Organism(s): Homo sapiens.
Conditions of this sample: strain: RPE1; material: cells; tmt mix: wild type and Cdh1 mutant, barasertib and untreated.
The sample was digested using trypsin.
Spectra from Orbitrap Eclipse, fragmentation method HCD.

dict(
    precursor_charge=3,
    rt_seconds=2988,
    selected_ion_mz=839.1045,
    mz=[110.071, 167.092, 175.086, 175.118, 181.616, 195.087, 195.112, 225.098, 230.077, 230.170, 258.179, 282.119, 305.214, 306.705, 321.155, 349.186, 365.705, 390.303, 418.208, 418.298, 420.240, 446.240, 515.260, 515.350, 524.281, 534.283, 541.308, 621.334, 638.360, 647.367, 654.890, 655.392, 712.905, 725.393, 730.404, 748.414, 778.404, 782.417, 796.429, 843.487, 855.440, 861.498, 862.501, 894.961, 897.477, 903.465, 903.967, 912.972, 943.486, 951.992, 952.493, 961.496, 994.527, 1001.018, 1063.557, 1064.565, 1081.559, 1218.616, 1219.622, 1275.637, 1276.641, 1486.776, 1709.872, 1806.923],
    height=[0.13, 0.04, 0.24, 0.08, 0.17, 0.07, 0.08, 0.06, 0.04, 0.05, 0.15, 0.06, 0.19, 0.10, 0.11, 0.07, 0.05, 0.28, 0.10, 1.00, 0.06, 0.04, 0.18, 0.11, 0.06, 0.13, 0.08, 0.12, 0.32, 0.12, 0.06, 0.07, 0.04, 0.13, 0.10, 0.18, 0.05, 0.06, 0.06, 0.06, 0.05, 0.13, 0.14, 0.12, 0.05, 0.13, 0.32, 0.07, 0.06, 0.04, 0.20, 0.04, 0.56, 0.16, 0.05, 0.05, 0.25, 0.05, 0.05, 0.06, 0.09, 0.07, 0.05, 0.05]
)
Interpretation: (tmtpro)-LPPPPGS(ph)PLGHSPTASPPPTAR (0.99)
Modifications: a TMTpro tag on the N-terminus and phosphorylation on S7
Elemental formula: C104[13C]7H177N28[15N]2O34P
Monoisotopic mass: 2514.2957 Da
Intensity explained: 55%
Bond coverage: 12 of 21
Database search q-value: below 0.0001
From protein: Protein Wiz (WIZ, O95785)
Position in protein: 1140-1161
Precursor neutral mass: 2514.292 Da
Peak labels: 110.071 (immonium H), 167.092 (int GH-CO), 175.118 (y_1), 195.087 (int GH), 195.112 (int PP), 225.098 (int HS), 282.119 (int GHS), 305.214 (tag ion), 349.186 (int PPPG), 390.303 (a_1), 418.298 (b_1), 446.240 (int PPPPG), 515.350 (b_2), 524.281 (y_5-NH3), 541.308 (y_5), 621.334 (y_6-NH3), 638.360 (y_6), 725.393 (y_7), 796.429 (y_8), 897.477 (y_9), 903.465 (y_19-H3PO4^2), 951.992 (y_20-H3PO4^2), 994.527 (y_10), 1063.557 (y_11-H2O), 1064.565 (y_11-H2O M+1), 1081.559 (y_11), 1218.616 (y_12), 1219.622 (y_12 M+1), 1275.637 (y_13), 1276.641 (y_13 M+1)